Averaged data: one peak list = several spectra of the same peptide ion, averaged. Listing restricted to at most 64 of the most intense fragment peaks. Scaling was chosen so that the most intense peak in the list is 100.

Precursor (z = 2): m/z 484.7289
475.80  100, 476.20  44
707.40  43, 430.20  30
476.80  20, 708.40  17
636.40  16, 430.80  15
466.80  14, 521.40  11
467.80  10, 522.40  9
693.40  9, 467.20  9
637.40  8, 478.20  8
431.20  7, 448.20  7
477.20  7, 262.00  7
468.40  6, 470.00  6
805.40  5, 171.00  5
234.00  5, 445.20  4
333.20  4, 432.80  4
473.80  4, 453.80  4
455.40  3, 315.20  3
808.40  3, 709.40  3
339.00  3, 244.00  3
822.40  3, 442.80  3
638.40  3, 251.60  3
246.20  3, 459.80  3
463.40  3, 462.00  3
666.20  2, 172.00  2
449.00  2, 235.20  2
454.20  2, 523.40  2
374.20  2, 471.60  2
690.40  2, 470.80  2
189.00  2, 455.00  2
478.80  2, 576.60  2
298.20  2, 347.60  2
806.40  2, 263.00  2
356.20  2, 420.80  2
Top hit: C[Carbamidomethyl]TADFQVK, high
Modifications: carbamidomethylation on C1 | Calculated monoisotopic mass: 967.4433 Da | Share of listed intensity explained: 50% | Cleavages seen: 7 of 7
Marked peaks: 246.20 -> y2, 315.20 -> b3-H2O, 333.20 -> b3, 374.20 -> y3, 430.20 -> b4-H2O, 448.20 -> b4, 475.80 -> precursor-H2O^2, 521.40 -> y4, 636.40 -> y5, 637.40 -> y5 M+1, 690.40 -> y6-NH3, 707.40 -> y6, 708.40 -> y6 M+1, 805.40 -> b7-NH3, 806.40 -> b7-NH3 M+1, 808.40 -> y7, 822.40 -> b7

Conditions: Sampled organism(s): Danio rerio. Precursor fragmentation: CID. Fragment masses are of low resolution, good to about 0.5 m/z.